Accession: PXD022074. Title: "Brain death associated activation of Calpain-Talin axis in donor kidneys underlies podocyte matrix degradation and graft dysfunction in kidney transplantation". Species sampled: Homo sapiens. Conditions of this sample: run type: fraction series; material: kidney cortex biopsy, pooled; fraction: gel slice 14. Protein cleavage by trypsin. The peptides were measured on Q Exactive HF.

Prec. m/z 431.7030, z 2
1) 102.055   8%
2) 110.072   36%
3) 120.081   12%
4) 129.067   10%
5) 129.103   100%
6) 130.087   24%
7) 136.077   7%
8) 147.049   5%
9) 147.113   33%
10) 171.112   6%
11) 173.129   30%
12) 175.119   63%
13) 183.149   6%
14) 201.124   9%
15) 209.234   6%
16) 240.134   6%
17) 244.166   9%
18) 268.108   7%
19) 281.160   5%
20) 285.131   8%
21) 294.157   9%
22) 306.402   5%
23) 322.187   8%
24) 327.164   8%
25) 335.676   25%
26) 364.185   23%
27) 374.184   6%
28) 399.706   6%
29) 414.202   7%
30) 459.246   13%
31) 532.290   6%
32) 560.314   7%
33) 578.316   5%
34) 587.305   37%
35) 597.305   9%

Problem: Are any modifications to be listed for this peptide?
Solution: Yes, modified as follows: oxidation on M3.

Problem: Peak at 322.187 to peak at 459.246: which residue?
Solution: The residue mass of histidine (H) is 137.059, which matches the gap of 137.059.

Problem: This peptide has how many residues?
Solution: Residue count: 8.

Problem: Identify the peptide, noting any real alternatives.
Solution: AGM(+15.99)GAHFR - high

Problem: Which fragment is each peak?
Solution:
- 175.119: y1
- 322.187: y2
- 459.246: y3
- 587.305: y5
- 294.157: y5(2+)
- 129.067: b2
- 399.706: parent-CH4SO(2+)
- 110.072: imm(H)
- 120.081: imm(F)

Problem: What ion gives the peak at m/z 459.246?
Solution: The ion at m/z 459.246 is y3, corresponding to the last 3 residues (HFR), charge 1+.